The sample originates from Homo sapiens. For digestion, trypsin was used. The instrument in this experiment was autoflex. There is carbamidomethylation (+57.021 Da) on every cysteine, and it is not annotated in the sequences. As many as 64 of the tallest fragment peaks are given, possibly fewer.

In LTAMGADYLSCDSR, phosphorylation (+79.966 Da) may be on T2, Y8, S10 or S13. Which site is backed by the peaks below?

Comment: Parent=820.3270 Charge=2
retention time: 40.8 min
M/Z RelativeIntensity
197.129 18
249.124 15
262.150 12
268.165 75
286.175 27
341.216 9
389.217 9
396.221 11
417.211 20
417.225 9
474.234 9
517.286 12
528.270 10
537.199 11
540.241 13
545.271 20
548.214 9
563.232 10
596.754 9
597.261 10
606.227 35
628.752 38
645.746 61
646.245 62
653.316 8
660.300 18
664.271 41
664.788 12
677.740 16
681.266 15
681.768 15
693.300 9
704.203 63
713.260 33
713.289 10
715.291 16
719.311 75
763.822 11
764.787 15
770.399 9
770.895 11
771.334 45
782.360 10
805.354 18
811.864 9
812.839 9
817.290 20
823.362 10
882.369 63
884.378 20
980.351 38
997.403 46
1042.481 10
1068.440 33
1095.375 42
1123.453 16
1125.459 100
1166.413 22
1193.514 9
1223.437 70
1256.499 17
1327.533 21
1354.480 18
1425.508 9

The modification is on S10: LTAMGADYLS[Phospho]CDSR. When tested against y_5 at 704.203, y_6 at 817.290 and b_8 at 823.362, the placement at S10 holds and the placement at Y8 does not. The evidence from y_2 at 262.150 and y_4 at 537.199 fits S10 and not S13. S10, not T2, is consistent with y_5 at 704.203, y_8 at 1095.375 and y_10 at 1223.437.

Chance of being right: 95%
Fragment ions: 197.129 [b_2-H2O], 262.150 [y_2], 268.165 [b_3-H2O], 286.175 [b_3], 389.217 [a_4], 417.211 [b_4], 474.234 [b_5], 537.199 [y_4], 545.271 [b_6], 563.232 [y_10-H3PO4++], 606.227 [y_5-H3PO4], 628.752 [y_11-H3PO4++], 660.300 [b_7], 664.271 [y_12-H3PO4++], 677.740 [y_11++], 704.203 [y_5], 713.260 [y_12++], 719.311 [y_6-H3PO4], 771.334 [precursor-H3PO4++], 805.354 [b_8-H2O], 817.290 [y_6], 823.362 [b_8], 882.369 [y_7-H3PO4], 980.351 [y_7], 997.403 [y_8-H3PO4], 1068.440 [y_9-H3PO4], 1095.375 [y_8], 1125.459 [y_10-H3PO4], 1166.413 [y_9], 1223.437 [y_10], 1256.499 [y_11-H3PO4], 1327.533 [y_12-H3PO4], 1354.480 [y_11], 1425.508 [y_12]